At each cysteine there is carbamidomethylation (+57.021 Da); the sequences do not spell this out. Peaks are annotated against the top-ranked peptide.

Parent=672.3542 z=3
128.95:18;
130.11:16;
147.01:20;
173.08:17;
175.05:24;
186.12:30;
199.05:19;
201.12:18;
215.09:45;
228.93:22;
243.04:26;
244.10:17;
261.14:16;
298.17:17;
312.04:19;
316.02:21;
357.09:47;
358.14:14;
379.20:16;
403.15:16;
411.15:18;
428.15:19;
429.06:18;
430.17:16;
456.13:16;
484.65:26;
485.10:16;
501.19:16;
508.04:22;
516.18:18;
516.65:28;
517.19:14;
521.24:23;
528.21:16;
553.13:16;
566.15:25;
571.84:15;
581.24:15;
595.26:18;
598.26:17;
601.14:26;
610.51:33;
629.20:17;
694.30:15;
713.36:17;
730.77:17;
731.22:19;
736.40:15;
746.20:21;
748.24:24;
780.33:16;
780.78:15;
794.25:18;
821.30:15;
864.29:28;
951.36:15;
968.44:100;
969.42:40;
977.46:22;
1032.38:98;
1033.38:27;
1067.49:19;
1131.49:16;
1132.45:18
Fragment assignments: y8 (1032.38), b3 (357.09), a2 (215.09), y8 2+ (516.65), y8 isotope (1033.38), b2 (243.04), y9 2+ (566.15), y1 (175.05), y12 2+ (731.22), y6 2+ (411.15), y9 (1131.49), b4 (456.13), y13 2+ (780.33), y16 2+ (951.36), y6 (821.30), b3 isotope (358.14)
Matches:
1. LENVVESLVPNKLEEM[+15.9949]R	very strong
PTMs: oxidation on M16
Molecular formula: C86H147N23O30S
Theoretical neutral mass: 2014.0405 Da
Mass error: +0.1 ppm
Intensity explained: 31%
Backbone bonds with an ion: 9 of 16
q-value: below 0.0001
Source protein: Uncharacterized protein (Tery_0153, Q11A26)
Location: 246-262
Protein's organism: Trichodesmium erythraeum
Order not fixed by the main ion series: E6-L8, P10-N11, K12-M16

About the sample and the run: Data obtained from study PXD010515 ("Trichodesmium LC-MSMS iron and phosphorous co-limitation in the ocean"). Sampled organism(s): Trichodesmium erythraeum IMS101. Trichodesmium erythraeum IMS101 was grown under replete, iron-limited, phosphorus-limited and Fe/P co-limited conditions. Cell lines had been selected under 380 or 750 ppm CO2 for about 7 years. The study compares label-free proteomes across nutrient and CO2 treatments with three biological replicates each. The sample: strain: IMS101. Digestion was done with trypsin. Source instrument: Orbitrap Fusion. Low-resolution MS/MS; allow 0.5 m/z on fragment masses.